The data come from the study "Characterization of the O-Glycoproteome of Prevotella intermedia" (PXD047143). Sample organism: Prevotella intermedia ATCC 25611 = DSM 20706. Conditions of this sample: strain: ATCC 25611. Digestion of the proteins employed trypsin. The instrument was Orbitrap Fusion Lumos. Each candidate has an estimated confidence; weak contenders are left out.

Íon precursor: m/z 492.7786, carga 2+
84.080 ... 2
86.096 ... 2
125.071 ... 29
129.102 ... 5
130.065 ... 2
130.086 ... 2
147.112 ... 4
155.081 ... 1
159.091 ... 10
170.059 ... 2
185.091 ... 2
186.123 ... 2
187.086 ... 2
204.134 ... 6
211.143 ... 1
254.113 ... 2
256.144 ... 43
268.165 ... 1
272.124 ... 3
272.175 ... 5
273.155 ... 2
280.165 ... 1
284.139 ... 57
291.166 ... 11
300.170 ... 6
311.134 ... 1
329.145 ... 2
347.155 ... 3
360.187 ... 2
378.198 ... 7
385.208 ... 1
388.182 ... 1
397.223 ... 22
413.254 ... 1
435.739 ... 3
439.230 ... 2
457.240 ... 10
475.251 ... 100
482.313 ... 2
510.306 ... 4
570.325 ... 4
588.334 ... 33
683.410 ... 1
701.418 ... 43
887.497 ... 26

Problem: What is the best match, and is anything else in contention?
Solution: PWLLPSSGK
Assignment confidence: confident, 99%
Alternative assignments: nothing close

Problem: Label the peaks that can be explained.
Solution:
475.251 → y5
284.139 → b2
256.144 → a2
701.418 → y7
588.334 → y6
887.497 → y8
397.223 → b3
291.166 → y3
159.091 → W immonium
457.240 → y5-H2O
378.198 → y4
204.134 → y2
300.170 → int. WL
272.175 → int. WL-CO
129.102 → y1-H2O
147.112 → y1
570.325 → y6-H2O
510.306 → b4
435.739 → y8-NH3++
272.124 → int. PSS
273.155 → y3-H2O
84.080 → K-NH3 immonium
130.086 → y1-NH3
360.187 → y4-H2O
482.313 → a4
254.113 → int. PSS-H2O
329.145 → int. PSSG
186.123 → y2-H2O
185.091 → int. PS
86.096 → L/I immonium
413.254 → int. WLL
385.208 → int. LPSS
211.143 → int. LP
683.410 → y7-H2O

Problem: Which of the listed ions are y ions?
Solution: y1, y2, y3, y4, y5, y6, y7 and y8.